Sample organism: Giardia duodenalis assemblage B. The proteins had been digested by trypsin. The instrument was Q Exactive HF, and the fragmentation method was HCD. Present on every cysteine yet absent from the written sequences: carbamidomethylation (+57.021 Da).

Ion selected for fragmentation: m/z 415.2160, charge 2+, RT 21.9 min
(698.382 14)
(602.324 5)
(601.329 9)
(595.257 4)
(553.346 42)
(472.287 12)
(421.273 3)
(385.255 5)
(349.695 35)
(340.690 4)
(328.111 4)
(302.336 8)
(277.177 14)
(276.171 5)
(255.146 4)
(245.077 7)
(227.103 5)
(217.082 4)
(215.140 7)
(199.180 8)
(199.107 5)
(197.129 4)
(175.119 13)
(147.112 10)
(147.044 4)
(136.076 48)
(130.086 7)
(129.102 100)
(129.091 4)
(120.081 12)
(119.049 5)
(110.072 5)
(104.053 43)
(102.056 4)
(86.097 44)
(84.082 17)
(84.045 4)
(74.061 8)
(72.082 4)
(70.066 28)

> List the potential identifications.
#1 MPESPLR [99%]

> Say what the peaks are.
y1+ +R (175.119) | y3+ +PL (385.255) | y4+ +S (472.287) | y5+ +E (601.329) | y6+ +P (698.382) | y6++ (349.695) | y6-H2O++ (340.690) | imm P (70.066) | imm E-H2O (84.045) | imm L/I (86.097) | imm E (102.056) | imm M (104.053)

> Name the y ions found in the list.
y1, y3, y4, y5 and y6.

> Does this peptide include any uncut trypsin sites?
The peptide contains none.

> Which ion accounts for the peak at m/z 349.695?
The annotation at m/z 349.695 is y6++, which stands for the last 6 residues (PESPLR), charge 2+.

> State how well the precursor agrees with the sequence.
Computed m/z 415.2155, giving +1.3 ppm error.